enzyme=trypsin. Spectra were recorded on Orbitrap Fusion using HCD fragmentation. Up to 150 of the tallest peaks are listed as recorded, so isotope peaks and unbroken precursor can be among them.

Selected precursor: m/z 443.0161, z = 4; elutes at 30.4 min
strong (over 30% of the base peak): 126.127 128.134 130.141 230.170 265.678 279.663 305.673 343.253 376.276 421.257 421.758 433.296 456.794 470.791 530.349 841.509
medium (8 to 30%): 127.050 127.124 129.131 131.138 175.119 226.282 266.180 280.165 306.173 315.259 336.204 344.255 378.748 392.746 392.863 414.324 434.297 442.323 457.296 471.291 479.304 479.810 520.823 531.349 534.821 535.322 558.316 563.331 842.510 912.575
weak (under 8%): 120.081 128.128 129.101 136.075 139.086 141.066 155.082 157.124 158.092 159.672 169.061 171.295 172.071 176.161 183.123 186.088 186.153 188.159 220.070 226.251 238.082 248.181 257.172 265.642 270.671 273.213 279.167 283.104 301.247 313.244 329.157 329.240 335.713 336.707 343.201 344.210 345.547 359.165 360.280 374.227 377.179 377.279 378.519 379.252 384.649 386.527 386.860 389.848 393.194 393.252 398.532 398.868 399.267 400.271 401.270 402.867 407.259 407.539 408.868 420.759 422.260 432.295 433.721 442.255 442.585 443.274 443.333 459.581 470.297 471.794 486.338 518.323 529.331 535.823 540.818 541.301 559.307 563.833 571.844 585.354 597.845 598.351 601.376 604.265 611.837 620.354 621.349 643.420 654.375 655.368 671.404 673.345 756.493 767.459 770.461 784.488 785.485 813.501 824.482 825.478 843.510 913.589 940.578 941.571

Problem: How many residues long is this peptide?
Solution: 13 residues in total.

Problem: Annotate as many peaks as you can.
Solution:
376.276,y1
433.296,y2
530.349,y3
265.678,y3^2
558.316,b3
279.663,b3^2
671.404,b4
336.204,b4^2
784.488,b5
392.746,b5^2
841.509,b6
421.257,b6^2
940.578,b7
470.791,b7^2
534.821,b8^2
563.331,b9^2
620.354,b10^2
655.368,y11-NH3^2
654.375,b4-NH3
767.459,b5-NH3
824.482,b6-NH3
611.837,b10-NH3^2
756.493,a5
912.575,a7
155.082,int. PG
158.092,int. QG-CO
172.071,int. GN
186.088,int. QG
230.170,tag ion
126.127,reporter ion
127.124,reporter ion
128.128,reporter ion
128.134,reporter ion
129.131,reporter ion
130.141,reporter ion
131.138,reporter ion
266.180,y3^2 iso1
280.165,b3^2 iso1
336.707,b4^2 iso1
377.279,y1 iso1
393.252,b5^2 iso1
421.758,b6^2 iso1
422.260,b6^2 iso2
434.297,y2 iso1
471.291,b7^2 iso1
471.794,b7^2 iso2
531.349,y3 iso1
535.322,b8^2 iso1
535.823,b8^2 iso2
563.833,b9^2 iso1
785.485,b5 iso1
842.510,b6 iso1
843.510,b6 iso2

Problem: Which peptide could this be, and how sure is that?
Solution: [TMT6plex]-RGDIIGVQGNPGK[TMT6plex], probability 99%

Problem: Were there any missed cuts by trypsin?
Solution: 1 skipped, after R1.

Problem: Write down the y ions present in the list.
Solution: y1, y2 and y3.